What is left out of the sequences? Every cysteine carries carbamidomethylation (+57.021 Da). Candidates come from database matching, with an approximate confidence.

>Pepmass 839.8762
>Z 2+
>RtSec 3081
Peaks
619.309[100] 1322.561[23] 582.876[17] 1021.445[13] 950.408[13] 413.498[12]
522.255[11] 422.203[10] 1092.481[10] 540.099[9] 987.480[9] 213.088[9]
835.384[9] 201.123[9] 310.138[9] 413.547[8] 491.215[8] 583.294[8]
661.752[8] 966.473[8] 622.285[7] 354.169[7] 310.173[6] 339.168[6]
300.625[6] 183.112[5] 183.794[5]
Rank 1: EVQTEAADSEPPDYK - 0.99
Modified residues: none
Molecular formula: C71H107N17O30
Protein: Filamin A-interacting protein 1-like (Filip1l, Q6P6L0)
Taxon: Mus musculus
Neutral mass: 1677.738 Da
Peak identities:
* 310.173 = y2
* 522.255 = y4
* 619.309 = y5
* 835.384 = y7
* 950.408 = y8
* 1021.445 = y9
* 1092.481 = y10
* 1322.561 = y12
* 339.168 = b3-H2O
* 201.123 = a2
* 213.088 = internal PD
* 310.138 = internal PPD

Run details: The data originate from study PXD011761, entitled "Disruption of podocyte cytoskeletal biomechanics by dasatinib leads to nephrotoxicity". Taxonomy: Mus musculus. Experimental condition: strain: conditionally immortalized mouse podocyte line; material: differentiated podocytes (cultured cells); treatment: dasatinib; dose: 2 µM; time: 1 h treatment; extract: phosphotyrosine immunoprecipitation, in-gel trypsin digest. Proteins were cut into peptides with trypsin. The instrument was Q Exactive.